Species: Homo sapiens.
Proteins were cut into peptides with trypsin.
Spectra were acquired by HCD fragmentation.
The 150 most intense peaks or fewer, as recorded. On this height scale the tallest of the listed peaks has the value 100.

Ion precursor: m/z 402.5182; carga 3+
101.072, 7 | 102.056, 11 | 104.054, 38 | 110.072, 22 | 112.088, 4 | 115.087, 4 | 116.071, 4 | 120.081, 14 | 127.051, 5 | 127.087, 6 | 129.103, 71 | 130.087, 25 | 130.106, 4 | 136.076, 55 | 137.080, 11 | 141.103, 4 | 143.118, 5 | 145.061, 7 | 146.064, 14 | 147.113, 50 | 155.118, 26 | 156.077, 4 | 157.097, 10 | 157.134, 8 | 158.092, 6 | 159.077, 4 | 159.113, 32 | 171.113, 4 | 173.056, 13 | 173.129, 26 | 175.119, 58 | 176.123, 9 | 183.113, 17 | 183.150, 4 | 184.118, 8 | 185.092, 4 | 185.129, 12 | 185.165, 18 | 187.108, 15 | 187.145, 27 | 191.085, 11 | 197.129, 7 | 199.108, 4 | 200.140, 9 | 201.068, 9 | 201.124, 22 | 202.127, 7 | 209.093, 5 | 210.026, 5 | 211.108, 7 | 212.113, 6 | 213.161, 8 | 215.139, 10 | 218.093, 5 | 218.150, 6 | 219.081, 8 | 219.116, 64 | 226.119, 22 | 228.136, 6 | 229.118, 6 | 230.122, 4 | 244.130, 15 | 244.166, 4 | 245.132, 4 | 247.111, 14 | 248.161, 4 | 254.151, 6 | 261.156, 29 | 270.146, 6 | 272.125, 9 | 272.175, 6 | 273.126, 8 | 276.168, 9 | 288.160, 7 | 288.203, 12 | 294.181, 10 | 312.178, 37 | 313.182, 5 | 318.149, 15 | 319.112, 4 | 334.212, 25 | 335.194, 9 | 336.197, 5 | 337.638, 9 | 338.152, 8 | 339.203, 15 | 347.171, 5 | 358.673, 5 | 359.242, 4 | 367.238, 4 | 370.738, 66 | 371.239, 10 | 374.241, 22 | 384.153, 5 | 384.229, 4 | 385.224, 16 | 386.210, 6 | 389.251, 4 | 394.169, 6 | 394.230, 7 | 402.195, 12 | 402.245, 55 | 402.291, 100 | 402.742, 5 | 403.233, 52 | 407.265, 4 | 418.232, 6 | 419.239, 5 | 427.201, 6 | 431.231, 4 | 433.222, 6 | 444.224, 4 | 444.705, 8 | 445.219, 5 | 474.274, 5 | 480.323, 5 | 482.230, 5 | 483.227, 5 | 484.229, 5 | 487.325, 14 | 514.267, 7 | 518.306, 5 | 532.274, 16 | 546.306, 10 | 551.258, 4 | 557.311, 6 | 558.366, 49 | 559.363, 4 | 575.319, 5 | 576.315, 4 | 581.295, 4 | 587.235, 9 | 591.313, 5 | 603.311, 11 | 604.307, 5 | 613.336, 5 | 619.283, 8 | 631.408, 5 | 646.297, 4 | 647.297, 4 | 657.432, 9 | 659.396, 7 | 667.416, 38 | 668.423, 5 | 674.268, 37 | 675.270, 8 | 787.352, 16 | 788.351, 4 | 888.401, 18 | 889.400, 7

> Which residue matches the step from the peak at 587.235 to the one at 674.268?
Difference 87.033, in line with serine (S) (residue mass 87.032).

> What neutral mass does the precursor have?
1204.533 Da, the result of (m/z minus 1.00728) times 3.

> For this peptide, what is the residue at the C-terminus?
Arginine, i.e. R.

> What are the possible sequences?
1. MSVTLSC(+57.02)DHR | 0.99

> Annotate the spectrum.
y1 = 175.119; y2 = 312.178; y3 = 427.201; y4 = 587.235; y5 = 674.268; y5 2+ = 337.638; y6 = 787.352; y7 = 888.401; y7 2+ = 444.705; b2 = 219.081; b3 = 318.149; b5 = 532.274; y1-NH3 = 158.092; b2-H2O = 201.068; b5-H2O = 514.267; a2 = 191.085; imm M = 104.054; imm H = 110.072; imm R-NH3 = 112.088; y1 isotope = 176.123; y2 isotope = 313.182; y5 isotope = 675.270; y6 isotope = 788.351; y7 isotope = 889.400

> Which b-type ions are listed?
b2, b3 and b5.

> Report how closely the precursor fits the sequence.
We calculate m/z 402.5182, so the error is -0.1 ppm.